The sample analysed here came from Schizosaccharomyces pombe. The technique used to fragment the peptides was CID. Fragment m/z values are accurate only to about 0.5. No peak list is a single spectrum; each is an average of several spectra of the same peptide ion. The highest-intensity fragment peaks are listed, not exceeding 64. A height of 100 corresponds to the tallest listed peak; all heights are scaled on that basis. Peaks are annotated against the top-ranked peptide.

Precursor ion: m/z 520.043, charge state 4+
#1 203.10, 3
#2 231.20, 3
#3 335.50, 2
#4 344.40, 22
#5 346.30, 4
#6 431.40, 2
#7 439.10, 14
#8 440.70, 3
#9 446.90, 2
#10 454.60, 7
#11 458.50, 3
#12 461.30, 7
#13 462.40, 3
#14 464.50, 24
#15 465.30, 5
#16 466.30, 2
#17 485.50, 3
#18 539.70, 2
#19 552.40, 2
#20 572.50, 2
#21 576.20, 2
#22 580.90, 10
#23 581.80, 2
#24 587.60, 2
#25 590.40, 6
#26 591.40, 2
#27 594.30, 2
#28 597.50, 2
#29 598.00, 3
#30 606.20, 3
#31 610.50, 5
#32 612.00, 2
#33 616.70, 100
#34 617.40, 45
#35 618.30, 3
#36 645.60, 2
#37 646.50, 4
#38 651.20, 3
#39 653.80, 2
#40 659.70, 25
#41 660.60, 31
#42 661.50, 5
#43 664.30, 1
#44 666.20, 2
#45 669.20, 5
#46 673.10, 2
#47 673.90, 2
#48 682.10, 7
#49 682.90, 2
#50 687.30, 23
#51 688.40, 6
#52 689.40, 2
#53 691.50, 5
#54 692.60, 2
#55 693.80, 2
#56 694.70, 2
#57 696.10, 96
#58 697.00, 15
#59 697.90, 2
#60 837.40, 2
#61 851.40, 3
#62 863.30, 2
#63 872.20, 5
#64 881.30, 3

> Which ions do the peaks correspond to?
461.30 y5, 590.40 y6 +E, 687.30 y7 +P, 344.40 y7^2+, 616.70 y18^3+, 659.70 y19^3+ +E, 660.60 b12^2+, 696.10 b13^2+ +A, 464.50 b13^3+, 462.40 y5 13C, 591.40 y6 13C, 688.40 y7 13C

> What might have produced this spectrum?
TEGHLRVLRGSLAPEGSVAK [near certain, 99%]

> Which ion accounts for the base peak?
At m/z 616.70 the ion is y18^3+, which denotes the last 18 residues (GHLRVLRGSLAPEGSVAK), charge 3+.

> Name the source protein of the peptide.
Dihydroxy-acid dehydratase, mitochondrial (SPAC17G8.06c, Q10318), residues 412 to 431.

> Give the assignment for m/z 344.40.
The peak at m/z 344.40 comes from y7^2+, that is, the last 7 residues (PEGSVAK), charge 2+.